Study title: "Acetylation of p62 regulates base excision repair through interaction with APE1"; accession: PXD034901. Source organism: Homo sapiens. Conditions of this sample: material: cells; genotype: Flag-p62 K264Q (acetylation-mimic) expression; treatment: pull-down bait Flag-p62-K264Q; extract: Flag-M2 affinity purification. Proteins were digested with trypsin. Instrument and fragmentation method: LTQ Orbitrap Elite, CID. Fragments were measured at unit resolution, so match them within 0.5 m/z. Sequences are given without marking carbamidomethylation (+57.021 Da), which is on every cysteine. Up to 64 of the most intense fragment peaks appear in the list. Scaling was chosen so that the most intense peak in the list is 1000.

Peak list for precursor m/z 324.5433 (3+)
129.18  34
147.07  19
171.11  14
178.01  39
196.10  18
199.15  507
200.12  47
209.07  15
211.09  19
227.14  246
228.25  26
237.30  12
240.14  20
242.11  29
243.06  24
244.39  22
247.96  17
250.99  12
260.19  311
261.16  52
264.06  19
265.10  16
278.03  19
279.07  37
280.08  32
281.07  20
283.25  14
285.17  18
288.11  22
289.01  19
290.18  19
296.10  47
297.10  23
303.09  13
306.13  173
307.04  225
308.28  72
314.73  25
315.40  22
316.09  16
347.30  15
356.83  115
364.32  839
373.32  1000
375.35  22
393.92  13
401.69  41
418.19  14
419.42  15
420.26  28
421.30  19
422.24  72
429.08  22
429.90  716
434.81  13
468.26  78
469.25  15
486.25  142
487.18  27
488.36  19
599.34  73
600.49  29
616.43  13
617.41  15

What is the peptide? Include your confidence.
LIEKLDIK
How sure: good, 90%
Alternative assignments: DKILEILK [speculative, 5%]
The fragments do not clearly separate these candidates.

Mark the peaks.
373.32  y6++
364.32  y6-H2O++
429.90  y7++
199.15  a2
260.19  y2
227.14  b2
356.83  b6++
375.35  y3

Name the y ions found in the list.
y2, y3, y6 and y7.

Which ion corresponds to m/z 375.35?
The peak at m/z 375.35 belongs to y3, i.e. the last 3 residues (DIK), charge 1+.

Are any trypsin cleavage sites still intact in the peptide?
1 missed: after K4.

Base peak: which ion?
mz=373.32; ion=y6++; description=the last 6 residues (EKLDIK), charge 2+